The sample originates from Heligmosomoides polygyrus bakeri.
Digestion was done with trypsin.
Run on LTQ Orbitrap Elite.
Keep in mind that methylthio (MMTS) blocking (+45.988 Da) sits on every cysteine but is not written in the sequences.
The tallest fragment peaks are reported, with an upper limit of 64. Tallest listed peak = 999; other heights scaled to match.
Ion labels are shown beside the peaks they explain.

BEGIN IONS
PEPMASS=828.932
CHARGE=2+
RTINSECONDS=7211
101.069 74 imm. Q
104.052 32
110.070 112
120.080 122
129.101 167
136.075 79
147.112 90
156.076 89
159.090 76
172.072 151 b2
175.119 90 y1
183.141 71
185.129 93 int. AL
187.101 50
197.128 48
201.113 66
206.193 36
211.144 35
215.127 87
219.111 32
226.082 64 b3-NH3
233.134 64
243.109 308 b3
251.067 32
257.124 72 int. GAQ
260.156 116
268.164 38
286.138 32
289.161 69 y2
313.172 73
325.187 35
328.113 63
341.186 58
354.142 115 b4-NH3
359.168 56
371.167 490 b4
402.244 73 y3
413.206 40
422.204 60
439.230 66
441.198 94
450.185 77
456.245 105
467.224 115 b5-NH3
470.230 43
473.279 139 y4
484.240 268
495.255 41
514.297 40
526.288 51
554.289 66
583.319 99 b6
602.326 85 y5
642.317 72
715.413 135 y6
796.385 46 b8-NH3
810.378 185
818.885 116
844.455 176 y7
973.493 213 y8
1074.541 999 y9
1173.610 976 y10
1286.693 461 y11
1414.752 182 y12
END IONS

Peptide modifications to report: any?
No.

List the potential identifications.
#1 NGAQIVTEELEALNR: 99%

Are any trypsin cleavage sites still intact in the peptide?
Zero.